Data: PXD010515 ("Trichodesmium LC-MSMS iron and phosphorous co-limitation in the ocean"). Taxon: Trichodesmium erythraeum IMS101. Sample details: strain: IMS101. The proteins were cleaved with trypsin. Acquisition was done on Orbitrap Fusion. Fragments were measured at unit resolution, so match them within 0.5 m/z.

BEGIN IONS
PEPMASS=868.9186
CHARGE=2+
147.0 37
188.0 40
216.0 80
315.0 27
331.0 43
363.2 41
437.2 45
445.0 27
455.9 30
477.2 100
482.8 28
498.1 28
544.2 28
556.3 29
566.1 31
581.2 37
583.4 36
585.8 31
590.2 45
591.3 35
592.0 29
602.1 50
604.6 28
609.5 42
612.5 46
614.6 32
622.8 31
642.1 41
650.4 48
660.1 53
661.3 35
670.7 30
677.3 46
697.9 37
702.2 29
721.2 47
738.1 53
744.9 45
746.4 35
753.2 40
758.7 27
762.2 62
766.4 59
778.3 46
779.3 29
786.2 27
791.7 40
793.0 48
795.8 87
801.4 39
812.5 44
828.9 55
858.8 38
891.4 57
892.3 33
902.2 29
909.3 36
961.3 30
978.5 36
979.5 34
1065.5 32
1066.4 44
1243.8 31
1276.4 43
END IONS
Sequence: NTDINNSSLTSINSEK (0.99)
Mods: none | Calculated mass: 1735.8224 Da | Precursor error: +0.1 ppm | Share of listed intensity explained: 26% | Protein match: Sulfite reductase [ferredoxin] (Tery_3544, Q10YP3) | Position in protein: 593-608 | Specificity: one end was not made by the enzyme
Peak annotations: y1 at 147.0 | a2 at 188.0 | b2 at 216.0 | b3 at 331.0 | y3 at 363.2 | y4 at 477.2 | y5 or y11++ at 590.2 | y6 at 677.3 | y7 at 778.3 | y7 iso1 at 779.3 | y8 at 891.4 | y8 iso1 at 892.3 | y9 at 978.5 | y10 at 1065.5